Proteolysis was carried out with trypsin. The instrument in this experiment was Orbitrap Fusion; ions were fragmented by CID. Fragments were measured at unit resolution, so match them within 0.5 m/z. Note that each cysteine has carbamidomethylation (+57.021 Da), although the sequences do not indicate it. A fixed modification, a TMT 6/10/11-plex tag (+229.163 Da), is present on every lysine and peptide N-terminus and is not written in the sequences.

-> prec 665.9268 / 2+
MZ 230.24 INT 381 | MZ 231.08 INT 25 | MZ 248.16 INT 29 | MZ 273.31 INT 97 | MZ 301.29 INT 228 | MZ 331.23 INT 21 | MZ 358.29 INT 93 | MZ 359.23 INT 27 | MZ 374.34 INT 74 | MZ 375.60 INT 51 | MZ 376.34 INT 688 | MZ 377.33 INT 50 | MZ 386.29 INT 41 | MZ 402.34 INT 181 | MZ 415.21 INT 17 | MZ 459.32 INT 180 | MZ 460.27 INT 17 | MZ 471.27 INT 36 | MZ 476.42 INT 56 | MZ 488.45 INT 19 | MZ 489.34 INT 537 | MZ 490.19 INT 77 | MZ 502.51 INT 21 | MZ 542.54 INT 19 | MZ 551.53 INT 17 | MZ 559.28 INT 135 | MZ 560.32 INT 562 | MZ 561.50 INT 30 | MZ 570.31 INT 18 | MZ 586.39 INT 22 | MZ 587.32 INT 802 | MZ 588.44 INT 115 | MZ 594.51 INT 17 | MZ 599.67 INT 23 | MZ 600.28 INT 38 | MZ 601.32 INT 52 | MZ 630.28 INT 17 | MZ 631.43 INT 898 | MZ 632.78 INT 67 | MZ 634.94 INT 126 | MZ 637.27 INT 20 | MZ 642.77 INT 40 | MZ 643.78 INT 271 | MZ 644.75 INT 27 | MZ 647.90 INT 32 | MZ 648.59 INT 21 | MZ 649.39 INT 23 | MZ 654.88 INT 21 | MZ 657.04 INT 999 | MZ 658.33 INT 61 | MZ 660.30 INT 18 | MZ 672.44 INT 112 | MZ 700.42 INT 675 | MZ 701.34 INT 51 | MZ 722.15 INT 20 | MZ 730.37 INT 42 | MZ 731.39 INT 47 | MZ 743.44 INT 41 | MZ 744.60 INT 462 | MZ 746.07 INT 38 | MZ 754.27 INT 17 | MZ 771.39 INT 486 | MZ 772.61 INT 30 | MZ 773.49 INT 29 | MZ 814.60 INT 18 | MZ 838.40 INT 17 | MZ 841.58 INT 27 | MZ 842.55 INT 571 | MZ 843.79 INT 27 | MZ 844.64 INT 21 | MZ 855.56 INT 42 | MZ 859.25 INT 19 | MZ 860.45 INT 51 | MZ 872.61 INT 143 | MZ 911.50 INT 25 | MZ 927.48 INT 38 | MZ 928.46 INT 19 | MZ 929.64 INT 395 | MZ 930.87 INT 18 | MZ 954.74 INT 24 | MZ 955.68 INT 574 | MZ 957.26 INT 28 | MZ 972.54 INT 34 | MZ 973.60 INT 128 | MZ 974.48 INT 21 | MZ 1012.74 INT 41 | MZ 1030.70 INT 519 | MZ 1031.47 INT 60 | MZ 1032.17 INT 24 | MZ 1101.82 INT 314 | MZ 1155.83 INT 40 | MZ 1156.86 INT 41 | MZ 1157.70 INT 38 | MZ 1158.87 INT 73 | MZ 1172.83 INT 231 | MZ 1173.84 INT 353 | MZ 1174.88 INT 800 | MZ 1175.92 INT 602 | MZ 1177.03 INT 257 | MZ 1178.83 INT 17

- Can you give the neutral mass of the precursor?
  1329.839 Da [(m/z − 1.00728) × 2].

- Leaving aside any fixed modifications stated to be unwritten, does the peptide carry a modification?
  The answer is no.

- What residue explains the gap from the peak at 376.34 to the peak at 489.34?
  The spacing comes out at 113.00. That corresponds to leucine or isoleucine (L/I), residue mass 113.08.

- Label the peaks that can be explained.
  y1 +K = 376.34, y2 +L = 489.34, y3 +A = 560.32, y4 +A = 631.43, y5 +I = 744.60, y6 +Q = 872.61, y7 +G = 929.64, y8 +T = 1030.70, b1 +A = 301.29, b2 +T = 402.34, b3 +G = 459.32, b4 +Q = 587.32, b5 +I = 700.42, b6 +A = 771.39, b7 +A = 842.55, b8 +L = 955.68, y1-H2O = 358.29, y6-NH3 = 855.56, y8-H2O = 1012.74, a1 = 273.31, a2 = 374.34, a4 = 559.28, a5 = 672.44, precursor-H2O++ = 657.04, y1 isotope = 377.33, b3 isotope = 460.27, y2 isotope = 490.19, y3 isotope = 561.50, b4 isotope = 588.44, b5 isotope = 701.34

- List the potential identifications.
  ATGQIAALK
Confidence: 0.99
Competing matches: none close

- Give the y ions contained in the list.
  y1, y2, y3, y4, y5, y6, y7 and y8.